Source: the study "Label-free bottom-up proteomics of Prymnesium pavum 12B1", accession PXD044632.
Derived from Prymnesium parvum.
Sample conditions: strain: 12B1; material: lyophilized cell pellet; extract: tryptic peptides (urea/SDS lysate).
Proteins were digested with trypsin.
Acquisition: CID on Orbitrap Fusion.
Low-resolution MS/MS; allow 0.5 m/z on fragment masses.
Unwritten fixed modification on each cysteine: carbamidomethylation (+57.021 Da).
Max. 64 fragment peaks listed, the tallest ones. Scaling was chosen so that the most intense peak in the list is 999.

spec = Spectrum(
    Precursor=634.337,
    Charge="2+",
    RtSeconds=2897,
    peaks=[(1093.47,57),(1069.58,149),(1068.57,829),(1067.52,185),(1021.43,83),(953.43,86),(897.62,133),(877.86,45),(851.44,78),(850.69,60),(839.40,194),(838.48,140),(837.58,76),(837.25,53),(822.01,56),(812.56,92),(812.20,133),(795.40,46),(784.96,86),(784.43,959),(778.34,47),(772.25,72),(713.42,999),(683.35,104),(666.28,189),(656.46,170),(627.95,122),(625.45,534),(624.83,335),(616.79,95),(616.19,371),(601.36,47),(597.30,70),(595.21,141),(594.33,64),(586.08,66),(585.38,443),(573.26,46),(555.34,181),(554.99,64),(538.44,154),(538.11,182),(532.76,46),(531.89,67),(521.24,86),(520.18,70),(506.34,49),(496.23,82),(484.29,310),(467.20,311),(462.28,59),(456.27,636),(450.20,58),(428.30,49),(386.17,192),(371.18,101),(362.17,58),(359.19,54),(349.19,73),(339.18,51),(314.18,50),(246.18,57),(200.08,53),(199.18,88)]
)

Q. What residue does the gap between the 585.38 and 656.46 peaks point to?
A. Measured gap 71.08 versus residue mass 71.04: a match to alanine (A).

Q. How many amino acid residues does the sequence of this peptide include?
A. It has 13 residues.

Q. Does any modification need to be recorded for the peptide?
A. No, none to report.

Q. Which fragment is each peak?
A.
713.42 y7
784.43 y8
1068.57 y11
456.27 y4
625.45 precursor-H2O++
585.38 y5
467.20 b5-NH3
484.29 b5
666.28 b8-NH3
555.34 b6
656.46 y6
1069.58 y11 13C
595.21 b7-NH3
897.62 y9
683.35 b8
371.18 b4
812.56 b9
594.33 b7-H2O
1093.47 b12
246.18 y2
359.19 y3
200.08 b2
506.34 y10++
795.40 b9-NH3

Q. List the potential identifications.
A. AQGNLAGAEPLAR
Match confidence: 0.99
Alternative assignments: none found

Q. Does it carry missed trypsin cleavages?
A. No missed cleavages.

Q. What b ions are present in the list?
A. b2, b4, b5, b6, b8, b9 and b12.

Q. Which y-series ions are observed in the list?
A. y2, y3, y4, y5, y6, y7, y8, y9, y10 and y11.